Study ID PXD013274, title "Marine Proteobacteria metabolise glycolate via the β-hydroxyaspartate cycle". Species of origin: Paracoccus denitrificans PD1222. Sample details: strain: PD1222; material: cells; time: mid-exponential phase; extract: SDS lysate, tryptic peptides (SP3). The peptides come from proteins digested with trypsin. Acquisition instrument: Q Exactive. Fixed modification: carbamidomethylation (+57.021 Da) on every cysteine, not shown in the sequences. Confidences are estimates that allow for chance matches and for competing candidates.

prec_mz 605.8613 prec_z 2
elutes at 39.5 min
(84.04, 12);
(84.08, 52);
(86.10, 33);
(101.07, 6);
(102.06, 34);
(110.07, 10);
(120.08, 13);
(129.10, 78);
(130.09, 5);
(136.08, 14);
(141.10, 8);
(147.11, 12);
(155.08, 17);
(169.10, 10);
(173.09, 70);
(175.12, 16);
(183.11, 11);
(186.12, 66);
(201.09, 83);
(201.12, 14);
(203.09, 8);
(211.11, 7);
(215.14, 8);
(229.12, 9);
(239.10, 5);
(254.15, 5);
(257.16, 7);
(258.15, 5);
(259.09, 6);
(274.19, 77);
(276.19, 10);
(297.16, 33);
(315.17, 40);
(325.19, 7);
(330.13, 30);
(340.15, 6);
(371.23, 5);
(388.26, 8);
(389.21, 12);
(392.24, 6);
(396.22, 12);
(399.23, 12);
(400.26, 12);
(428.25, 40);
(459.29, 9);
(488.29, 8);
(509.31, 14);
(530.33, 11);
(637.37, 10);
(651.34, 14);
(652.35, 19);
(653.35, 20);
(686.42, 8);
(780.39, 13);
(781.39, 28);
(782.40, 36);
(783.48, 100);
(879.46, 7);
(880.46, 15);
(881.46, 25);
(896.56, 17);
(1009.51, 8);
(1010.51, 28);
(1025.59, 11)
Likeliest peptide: GKELPGVAALQK (prob. 99%)
Modified residues: none | Calculated monoisotopic mass: 1209.7081 Da | Mass error: -0.1 ppm | Share of listed intensity explained: 49% | Bonds covered: 8 of 11 | From protein: Phosphoglycerate kinase (pgk, A1B3B8) | Location: 386-397 | Observed mass: 1209.708 Da | Stretches of unproven order: G1-K2, G6-V7, L10-Q11
Peak identities: y1 147.11 | y3 388.26 | y4 459.29 | y5 530.33 | y7 686.42 | y8 783.48 | y8²⁺ 392.24 | y9 896.56 | y10 1025.59 | b2 186.12 | b3 315.17 | b4 428.25 | y1-H2O 129.10 | y1-NH3 130.09 | y2-H2O 257.16 | y2-NH3 258.15 | y3-NH3 371.23 | b2-NH3 169.10 | b3-H2O 297.16 | a4 400.26 | int(PGV) 254.15 | int(PGVA) 325.19 | int(PGVAA) 396.22 | int(PGVAAL) 509.31 | imm(E-H2O) 84.04 | imm(K-NH3) 84.08 | imm(L/I) 86.10 | imm(Q) 101.07 | imm(E) 102.06
Probably co-isolated: AEEVEYVDVR/2 at m/z 604.79, with y1 175.12 | b2 201.09 | y2 274.19 | b3 330.13 | y3 389.21 | y4 488.29 | y5 651.34 | y6 780.39 | y7 879.46